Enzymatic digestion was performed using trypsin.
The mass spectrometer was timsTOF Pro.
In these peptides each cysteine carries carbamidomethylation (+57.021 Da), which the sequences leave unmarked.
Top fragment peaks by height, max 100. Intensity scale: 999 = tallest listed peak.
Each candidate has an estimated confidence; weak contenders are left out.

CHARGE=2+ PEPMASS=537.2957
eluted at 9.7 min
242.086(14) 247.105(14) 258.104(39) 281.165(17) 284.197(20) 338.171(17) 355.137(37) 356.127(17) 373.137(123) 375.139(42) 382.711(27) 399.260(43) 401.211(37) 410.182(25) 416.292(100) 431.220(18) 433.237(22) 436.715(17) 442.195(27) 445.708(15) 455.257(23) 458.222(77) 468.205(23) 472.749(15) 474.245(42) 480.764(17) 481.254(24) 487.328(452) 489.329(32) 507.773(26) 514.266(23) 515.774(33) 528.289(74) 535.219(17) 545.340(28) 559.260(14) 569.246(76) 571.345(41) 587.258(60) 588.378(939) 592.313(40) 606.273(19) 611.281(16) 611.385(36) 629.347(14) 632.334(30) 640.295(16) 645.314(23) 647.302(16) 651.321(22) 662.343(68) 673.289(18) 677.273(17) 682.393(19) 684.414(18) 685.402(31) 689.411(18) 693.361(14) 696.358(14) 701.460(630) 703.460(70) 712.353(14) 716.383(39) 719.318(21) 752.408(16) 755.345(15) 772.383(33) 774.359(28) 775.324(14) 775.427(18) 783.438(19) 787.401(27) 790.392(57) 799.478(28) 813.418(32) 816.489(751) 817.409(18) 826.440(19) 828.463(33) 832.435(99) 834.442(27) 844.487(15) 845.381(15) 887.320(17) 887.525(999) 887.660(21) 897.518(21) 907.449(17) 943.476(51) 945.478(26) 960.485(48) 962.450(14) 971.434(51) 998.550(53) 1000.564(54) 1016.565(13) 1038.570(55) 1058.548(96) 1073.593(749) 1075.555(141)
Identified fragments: 416.292 y3 +IKR, 487.328 y4 +A, 588.378 y5 +T, 701.460 y6 +I, 816.489 y7 +D, 887.525 y8 +A, 1016.565 y9 +E, 258.104 b3 +GEA, 373.137 b4 +D, 587.258 b6 +IT, 399.260 y3-NH3, 571.345 y5-NH3, 799.478 y7-NH3, 998.550 y9-H2O, 468.205 b5-H2O, 569.246 b6-H2O, 640.295 b7-H2O, 528.289 precursor-H2O^2
Possible peptides:
- GEADITAIKR [confident, 99%]
PTMs: none; Intensity explained: 59%; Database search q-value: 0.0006